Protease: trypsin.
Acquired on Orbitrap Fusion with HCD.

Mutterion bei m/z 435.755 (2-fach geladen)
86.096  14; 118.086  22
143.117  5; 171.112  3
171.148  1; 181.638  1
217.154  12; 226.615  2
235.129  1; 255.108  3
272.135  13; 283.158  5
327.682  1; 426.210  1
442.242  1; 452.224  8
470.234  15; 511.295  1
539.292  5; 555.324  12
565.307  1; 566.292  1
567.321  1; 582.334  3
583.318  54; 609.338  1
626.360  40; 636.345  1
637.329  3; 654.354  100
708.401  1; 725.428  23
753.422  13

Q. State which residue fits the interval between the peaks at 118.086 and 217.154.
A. The gap comes to 99.068. The residue that fits is valine (V), residue mass 99.068.

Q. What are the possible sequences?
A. RDPTLAVV
Match probability: 99%

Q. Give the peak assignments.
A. b6+ 654.35; b5+ 583.32; a6+ 626.36; a7+ 725.43; y1+ 118.09; b4+ 470.23; L/I immonium 86.10; b2+ 272.14; b7+ 753.42; y2+ 217.15; a5+ 555.32; b4-H2O+ 452.22; b5-H2O++ 283.16; internal-AV-CO 143.12; internal-AV 171.11; b6-NH3+ 637.33; b2-NH3+ 255.11; b4-H2O++ 226.62; a4+ 442.24; b5-NH3+ 566.29; b6-H2O+ 636.35; b6++ 327.68; b5-H2O+ 565.31

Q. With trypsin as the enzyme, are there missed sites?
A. 1 missed: after R1.

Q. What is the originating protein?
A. Clathrin heavy chain 1 (CHC1, Q0WNJ6), residues 926 to 933 (not unique: other genes encoding it, 3).

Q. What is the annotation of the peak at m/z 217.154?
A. m/z 217.154 is identified as y2+, representing the last 2 residues (VV), charge 1+.

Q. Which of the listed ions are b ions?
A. b2, b4, b5, b6 and b7.